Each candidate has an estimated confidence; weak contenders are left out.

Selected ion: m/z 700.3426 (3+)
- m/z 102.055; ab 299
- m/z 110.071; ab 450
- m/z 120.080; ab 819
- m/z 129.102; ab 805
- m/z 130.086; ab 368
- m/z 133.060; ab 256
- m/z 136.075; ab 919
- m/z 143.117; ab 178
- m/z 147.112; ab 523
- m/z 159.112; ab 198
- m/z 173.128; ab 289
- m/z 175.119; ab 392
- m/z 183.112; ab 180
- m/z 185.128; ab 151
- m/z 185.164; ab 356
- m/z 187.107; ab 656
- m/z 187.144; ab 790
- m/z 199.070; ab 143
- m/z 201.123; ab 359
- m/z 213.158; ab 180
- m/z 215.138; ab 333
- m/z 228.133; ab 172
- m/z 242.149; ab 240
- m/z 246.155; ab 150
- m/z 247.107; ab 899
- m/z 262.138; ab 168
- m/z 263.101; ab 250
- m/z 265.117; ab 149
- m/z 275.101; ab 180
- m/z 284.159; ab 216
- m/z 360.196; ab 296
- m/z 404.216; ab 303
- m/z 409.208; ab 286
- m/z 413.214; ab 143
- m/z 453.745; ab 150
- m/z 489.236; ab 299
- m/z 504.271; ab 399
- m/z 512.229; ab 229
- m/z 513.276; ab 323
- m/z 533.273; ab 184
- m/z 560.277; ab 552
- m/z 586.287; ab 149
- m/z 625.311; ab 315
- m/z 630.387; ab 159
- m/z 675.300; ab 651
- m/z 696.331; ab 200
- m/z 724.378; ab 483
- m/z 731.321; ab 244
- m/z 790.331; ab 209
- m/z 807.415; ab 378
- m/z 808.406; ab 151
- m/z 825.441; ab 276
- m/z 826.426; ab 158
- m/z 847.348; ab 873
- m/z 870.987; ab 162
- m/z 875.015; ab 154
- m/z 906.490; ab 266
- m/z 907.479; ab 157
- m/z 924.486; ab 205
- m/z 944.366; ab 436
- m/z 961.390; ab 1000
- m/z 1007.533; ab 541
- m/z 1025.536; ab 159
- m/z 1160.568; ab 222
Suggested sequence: C(+57.02)TIHIVTVTINGDDAENAR
Posterior probability: 0.99
Modified residues: carbamidomethylation on C1
Molecular formula: C86H143N27O32S
Calculated monoisotopic mass: 2098.0113 Da
Source protein: ADP-sugar pyrophosphatase (NUDT5, Q9UKK9)
Protein positions: 139-157
Neutral mass: 2098.006 Da
Peak annotations:
- m/z 102.055; ab 299; ann E immonium
- m/z 110.071; ab 450; ann H immonium
- m/z 120.080; ab 819; ann unassigned
- m/z 129.102; ab 805; ann unassigned
- m/z 130.086; ab 368; ann unassigned
- m/z 133.060; ab 256; ann unassigned
- m/z 136.075; ab 919; ann unassigned
- m/z 143.117; ab 178; ann unassigned
- m/z 147.112; ab 523; ann unassigned
- m/z 159.112; ab 198; ann unassigned
- m/z 173.128; ab 289; ann VT-CO internal
- m/z 175.119; ab 392; ann y1
- m/z 183.112; ab 180; ann VT-H2O internal
- m/z 185.128; ab 151; ann unassigned
- m/z 185.164; ab 356; ann IV-CO internal
- m/z 187.107; ab 656; ann unassigned
- m/z 187.144; ab 790; ann TI-CO internal
- m/z 199.070; ab 143; ann unassigned
- m/z 201.123; ab 359; ann VT internal
- m/z 213.158; ab 180; ann IV internal
- m/z 215.138; ab 333; ann TI internal
- m/z 228.133; ab 172; ann IN internal
- m/z 242.149; ab 240; ann unassigned
- m/z 246.155; ab 150; ann y2
- m/z 247.107; ab 899; ann unassigned
- m/z 262.138; ab 168; ann unassigned
- m/z 263.101; ab 250; ann unassigned
- m/z 265.117; ab 149; ann unassigned
- m/z 275.101; ab 180; ann unassigned
- m/z 284.159; ab 216; ann unassigned
- m/z 360.196; ab 296; ann y3
- m/z 404.216; ab 303; ann b7-H2O(2+)
- m/z 409.208; ab 286; ann unassigned
- m/z 413.214; ab 143; ann b7(2+)
- m/z 453.745; ab 150; ann b8-H2O(2+)
- m/z 489.236; ab 299; ann y4
- m/z 504.271; ab 399; ann b9-H2O(2+)
- m/z 512.229; ab 229; ann b4
- m/z 513.276; ab 323; ann b9(2+)
- m/z 533.273; ab 184; ann unassigned
- m/z 560.277; ab 552; ann y5
- m/z 586.287; ab 149; ann unassigned
- m/z 625.311; ab 315; ann b5
- m/z 630.387; ab 159; ann unassigned
- m/z 675.300; ab 651; ann y6
- m/z 696.331; ab 200; ann unassigned
- m/z 724.378; ab 483; ann b6
- m/z 731.321; ab 244; ann unassigned
- m/z 790.331; ab 209; ann y7
- m/z 807.415; ab 378; ann b7-H2O
- m/z 808.406; ab 151; ann unassigned
- m/z 825.441; ab 276; ann b7
- m/z 826.426; ab 158; ann unassigned
- m/z 847.348; ab 873; ann y8
- m/z 870.987; ab 162; ann unassigned
- m/z 875.015; ab 154; ann unassigned
- m/z 906.490; ab 266; ann b8-H2O
- m/z 907.479; ab 157; ann unassigned
- m/z 924.486; ab 205; ann b8
- m/z 944.366; ab 436; ann y9-NH3
- m/z 961.390; ab 1000; ann y9
- m/z 1007.533; ab 541; ann b9-H2O
- m/z 1025.536; ab 159; ann b9
- m/z 1160.568; ab 222; ann unassigned

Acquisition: Sample origin: Homo sapiens. Sample details: extract: multidrug inhibitor bead kinase enrichment; method: 2 m monolithic silica-C18 column, Q Exactive. Spectra were acquired by HCD fragmentation.